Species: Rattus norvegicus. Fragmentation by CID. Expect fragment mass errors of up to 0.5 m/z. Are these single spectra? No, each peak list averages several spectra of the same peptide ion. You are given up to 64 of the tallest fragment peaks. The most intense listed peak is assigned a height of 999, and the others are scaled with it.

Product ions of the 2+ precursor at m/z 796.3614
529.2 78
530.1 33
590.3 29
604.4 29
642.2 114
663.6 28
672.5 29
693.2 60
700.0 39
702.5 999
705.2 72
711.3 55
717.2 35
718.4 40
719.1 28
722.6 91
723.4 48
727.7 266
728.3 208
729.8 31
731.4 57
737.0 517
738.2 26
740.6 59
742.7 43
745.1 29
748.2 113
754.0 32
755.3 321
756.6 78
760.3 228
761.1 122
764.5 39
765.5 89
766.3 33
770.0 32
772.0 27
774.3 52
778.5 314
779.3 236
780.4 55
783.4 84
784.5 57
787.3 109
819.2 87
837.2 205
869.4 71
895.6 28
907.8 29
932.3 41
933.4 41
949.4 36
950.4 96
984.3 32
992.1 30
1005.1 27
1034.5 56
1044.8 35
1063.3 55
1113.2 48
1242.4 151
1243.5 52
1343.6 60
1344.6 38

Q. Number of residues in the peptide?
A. 14 residues in total.

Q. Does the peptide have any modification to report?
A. Yes. On the peptide: oxidation on M5.

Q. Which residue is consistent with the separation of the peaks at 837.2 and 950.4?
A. Gap: 113.2 | Match: leucine or isoleucine (L/I) | Residue mass: 113.1

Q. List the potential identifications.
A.
- GIPNM(+15.99)LLNDEETET (confident, 99%)

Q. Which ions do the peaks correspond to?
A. 529.2 b5 | 530.1 b5 isotope | 642.2 b6 | 705.2 y6-H2O | 755.3 b7 | 787.3 parent-H2O^2+ | 819.2 y7-H2O | 837.2 y7 | 869.4 b8 | 932.3 y8-H2O | 950.4 y8 | 1242.4 b11 | 1243.5 b11 isotope | 1343.6 b12 | 1344.6 b12 isotope

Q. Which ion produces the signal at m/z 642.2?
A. m/z 642.2 is identified as b6, representing the first 6 residues (GIPNML), charge 1+.

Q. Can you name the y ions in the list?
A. y7 and y8.